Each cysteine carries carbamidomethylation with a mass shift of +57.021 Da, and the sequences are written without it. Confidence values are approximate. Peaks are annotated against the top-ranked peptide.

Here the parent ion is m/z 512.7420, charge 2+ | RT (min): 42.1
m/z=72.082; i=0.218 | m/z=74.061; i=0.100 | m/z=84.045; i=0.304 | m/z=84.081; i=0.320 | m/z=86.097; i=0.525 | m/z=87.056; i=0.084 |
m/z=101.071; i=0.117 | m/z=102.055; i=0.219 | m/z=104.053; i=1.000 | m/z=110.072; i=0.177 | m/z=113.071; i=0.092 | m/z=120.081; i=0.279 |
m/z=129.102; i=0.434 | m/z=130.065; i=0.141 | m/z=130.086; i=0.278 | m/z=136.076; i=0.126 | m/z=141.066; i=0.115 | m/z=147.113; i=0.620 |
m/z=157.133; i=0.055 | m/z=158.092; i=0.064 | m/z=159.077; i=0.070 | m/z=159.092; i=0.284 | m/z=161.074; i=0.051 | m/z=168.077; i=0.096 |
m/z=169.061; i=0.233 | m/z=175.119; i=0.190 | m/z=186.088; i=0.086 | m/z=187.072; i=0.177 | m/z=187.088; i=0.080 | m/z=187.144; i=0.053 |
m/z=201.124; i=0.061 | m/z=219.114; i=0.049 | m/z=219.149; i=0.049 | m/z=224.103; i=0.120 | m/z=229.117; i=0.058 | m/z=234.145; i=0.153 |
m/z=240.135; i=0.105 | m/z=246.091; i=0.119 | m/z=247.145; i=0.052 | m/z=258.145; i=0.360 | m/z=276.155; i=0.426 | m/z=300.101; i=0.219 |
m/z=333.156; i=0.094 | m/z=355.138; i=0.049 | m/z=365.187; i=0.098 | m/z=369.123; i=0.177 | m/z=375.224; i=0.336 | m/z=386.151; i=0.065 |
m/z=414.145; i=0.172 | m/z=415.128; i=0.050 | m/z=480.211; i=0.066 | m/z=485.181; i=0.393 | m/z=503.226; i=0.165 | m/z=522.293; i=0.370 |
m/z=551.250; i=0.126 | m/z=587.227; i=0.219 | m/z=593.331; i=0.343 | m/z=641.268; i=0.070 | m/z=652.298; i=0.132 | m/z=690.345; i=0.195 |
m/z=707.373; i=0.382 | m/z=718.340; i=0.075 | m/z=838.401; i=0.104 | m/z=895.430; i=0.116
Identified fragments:
- 147.113: y1
- 276.155: y2
- 375.224: y3
- 522.293: y4
- 593.331: y5
- 707.373: y6
- 895.430: y8
- 187.072: b2
- 129.102: y1-H2O
- 130.086: y1-NH3
- 258.145: y2-H2O
- 690.345: y6-NH3
- 169.061: b2-H2O
- 300.101: b3-H2O
- 414.145: b4-H2O
- 415.128: b4-NH3
- 485.181: b5-H2O
- 102.055: a1
- 159.077: a2
- 158.092: int. NA-CO
- 186.088: int. NA
- 201.124: int. VE-CO
- 219.114: int. AF
- 219.149: int. FV-CO
- 229.117: int. VE
- 246.091: int. MN
- 247.145: int. FV
- 333.156: int. NAF
- 72.082: V immonium
- 84.045: E-H2O immonium
- 84.081: K-NH3 immonium
- 87.056: N immonium
- 104.053: M immonium
- 120.081: F immonium
Assignment: EGMNAFVEK
Est. probability: 0.99
Competing matches: none
Modifications: none
Precursor error: -0.1 ppm
Intensity explained: 68%
Cleavages seen: 8 of 8
Residues the ladder does not order: none

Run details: Source organism: Methylocystis hydrogenophila. Proteins were cut into peptides with trypsin. Instrument for these spectra: Q Exactive.